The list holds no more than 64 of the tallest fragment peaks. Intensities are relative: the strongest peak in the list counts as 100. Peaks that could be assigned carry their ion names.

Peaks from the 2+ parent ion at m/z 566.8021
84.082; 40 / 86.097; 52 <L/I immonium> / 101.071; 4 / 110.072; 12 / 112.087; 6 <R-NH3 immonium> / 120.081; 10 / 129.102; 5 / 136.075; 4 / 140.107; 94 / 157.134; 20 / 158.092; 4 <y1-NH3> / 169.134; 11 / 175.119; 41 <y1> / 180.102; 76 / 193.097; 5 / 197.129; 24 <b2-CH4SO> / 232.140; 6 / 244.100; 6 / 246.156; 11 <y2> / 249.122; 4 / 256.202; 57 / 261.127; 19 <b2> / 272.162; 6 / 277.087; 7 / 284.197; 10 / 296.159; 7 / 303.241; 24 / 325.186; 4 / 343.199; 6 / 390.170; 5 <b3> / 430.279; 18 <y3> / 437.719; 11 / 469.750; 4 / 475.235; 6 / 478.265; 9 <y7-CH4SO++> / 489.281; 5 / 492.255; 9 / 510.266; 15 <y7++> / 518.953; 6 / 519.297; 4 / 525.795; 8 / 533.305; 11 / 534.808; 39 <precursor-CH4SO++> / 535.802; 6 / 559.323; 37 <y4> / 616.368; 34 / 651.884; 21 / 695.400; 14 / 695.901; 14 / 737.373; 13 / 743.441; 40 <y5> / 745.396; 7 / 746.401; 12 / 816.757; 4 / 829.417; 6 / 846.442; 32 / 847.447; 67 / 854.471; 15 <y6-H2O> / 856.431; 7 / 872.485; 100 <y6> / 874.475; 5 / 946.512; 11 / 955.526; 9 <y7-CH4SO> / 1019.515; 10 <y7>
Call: LM(ox)EK(prop)EK(prop)AR (90%)
Mods: oxidation on M2, propionylation on K4 and propionylation on K6 | Molecular formula: C48H85N13O16S | Calculated mass: 1131.5958 Da | Precursor error: -5.4 ppm | Explained intensity: 38% | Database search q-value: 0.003 | Protein: 3-ketoacyl-CoA thiolase, peroxisomal (ACAA1, P09110) | Protein positions: 168-175 | Protein's organism: Homo sapiens | Residues the ladder does not order: none

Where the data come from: Taxonomy: Homo sapiens. The study asks how pediatric glioma histone H3.3 mutations (K27M, G34R, G34V) affect histone modifications alongside aberrant DNA repair. U2OS cells expressing SNAP-tagged wild-type or mutant H3.3 were extracted, and histone bands were profiled for post-translational modifications by label-free LC-MS/MS, with solvent blanks included. Sample details: strain: U2OS; material: cells (histone gel bands from total extract). Digestion enzyme: trypsin. Acquisition details: instrument Q Exactive HF, fragmentation HCD.